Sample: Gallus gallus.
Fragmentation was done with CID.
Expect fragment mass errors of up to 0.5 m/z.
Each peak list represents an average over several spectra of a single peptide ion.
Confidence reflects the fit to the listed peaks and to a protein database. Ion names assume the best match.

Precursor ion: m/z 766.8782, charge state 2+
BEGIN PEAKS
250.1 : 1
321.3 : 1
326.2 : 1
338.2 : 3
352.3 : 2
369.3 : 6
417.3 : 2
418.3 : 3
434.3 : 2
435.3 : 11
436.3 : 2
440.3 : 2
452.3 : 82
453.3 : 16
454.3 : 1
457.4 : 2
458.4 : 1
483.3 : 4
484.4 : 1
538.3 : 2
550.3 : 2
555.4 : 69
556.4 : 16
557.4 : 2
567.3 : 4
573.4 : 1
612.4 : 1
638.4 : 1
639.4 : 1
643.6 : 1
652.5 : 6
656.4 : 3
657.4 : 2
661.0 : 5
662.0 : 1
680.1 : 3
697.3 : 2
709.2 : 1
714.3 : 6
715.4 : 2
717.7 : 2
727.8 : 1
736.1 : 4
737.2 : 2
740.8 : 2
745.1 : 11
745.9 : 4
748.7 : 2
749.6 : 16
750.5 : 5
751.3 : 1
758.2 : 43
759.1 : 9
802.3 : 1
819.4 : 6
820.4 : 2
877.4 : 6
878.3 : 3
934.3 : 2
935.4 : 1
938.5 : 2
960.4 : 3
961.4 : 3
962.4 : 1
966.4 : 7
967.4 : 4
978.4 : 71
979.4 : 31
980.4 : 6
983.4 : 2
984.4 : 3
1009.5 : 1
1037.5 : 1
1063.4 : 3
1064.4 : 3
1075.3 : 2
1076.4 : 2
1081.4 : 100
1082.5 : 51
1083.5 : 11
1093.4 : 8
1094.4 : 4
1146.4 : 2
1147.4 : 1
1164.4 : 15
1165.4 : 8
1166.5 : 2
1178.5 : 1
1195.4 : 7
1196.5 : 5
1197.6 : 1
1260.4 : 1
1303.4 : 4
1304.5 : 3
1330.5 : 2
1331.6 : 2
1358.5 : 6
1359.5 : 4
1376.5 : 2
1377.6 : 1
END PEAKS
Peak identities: 338.2 y2 +YR, 452.3 y3 +N, 567.3 y4 +D, 714.3 y5 +F, 877.4 y6 +Y, 978.4 y7 +T, 1093.4 y8 +D, 1164.4 y9 +A, 661.0 y10++ +R, 369.3 b3 +VIR, 440.3 b4 +A, 555.4 b5 +D, 656.4 b6 +T, 819.4 b7 +Y, 966.4 b8 +F, 1081.4 b9 +D, 1195.4 b10 +N, 1358.5 b11 +Y, 435.3 y3-NH3, 960.4 y7-H2O, 1075.3 y8-H2O, 1076.4 y8-NH3, 1063.4 b9-H2O, 758.2 prec-H2O++, 436.3 y3-NH3 isotope, 453.3 y3 isotope, 556.4 b5 isotope, 657.4 b6 isotope, 715.4 y5 isotope, 820.4 b7 isotope, 878.3 y6 isotope, 967.4 b8 isotope, 979.4 y7 isotope, 1082.5 b9 isotope, 1094.4 y8 isotope, 1165.4 y9 isotope, 1196.5 b10 isotope, 1359.5 b11 isotope
Match: VIRADTYFDNYR [very strong]
Mods: none
Chemical formula: C69H101N19O21
Calculated mass: 1531.7419 Da
Backbone bonds with an ion: 10 of 11
Order not shown by the fragments: V1-I2